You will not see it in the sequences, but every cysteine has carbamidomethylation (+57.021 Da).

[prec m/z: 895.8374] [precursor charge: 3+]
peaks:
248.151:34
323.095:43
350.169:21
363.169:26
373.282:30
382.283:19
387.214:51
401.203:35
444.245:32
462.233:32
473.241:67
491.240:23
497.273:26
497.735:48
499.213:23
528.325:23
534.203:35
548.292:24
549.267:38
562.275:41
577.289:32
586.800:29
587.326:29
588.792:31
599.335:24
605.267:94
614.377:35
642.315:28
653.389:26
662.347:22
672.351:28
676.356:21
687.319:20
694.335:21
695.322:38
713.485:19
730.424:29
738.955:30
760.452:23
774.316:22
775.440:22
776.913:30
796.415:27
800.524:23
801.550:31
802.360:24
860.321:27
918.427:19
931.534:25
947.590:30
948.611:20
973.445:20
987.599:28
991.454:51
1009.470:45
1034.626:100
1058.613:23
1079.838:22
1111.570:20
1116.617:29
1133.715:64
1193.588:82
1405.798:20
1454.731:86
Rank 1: VSYWSVGETIALFVVSFSQVLLLK (confidence 90%)
Elemental formula: C130H201N27O34
Calculated monoisotopic mass: 2684.4829 Da
Mass error: +2.8 ppm
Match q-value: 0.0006
From protein: Transmembrane emp24 domain-containing protein 3 (Tmed3, Q78IS1)
Protein positions: 183-206
Organism: Mus musculus
Order not fixed by the main ion series: V1-Y3, W4-T9, I10-A11, L12-V14, Q19-L21, L22-K24
Peaks accounted for: y3+ = 373.282, y6+ = 713.485, y7+ = 800.524, y8+ = 947.590, y9+ = 1034.626, y10+ = 1133.715, b3+ = 350.169, b9+ = 1009.470, b11+ = 1193.588, b5-H2O+ = 605.267, b9-H2O+ = 991.454, FSQ internal = 363.169, GETI internal = 401.203, FSQV internal = 462.233

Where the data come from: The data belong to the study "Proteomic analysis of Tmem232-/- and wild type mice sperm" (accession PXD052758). The specimen is from Mus musculus. The sample: material: sperm from caudal epididymis; time: 8 weeks old; multiplexed genotypes: Tmem232 knockout and wild type. The sample was digested using trypsin. The spectra were recorded on timsTOF Pro. Charge deconvolution was applied to those fragments whose charge was readable.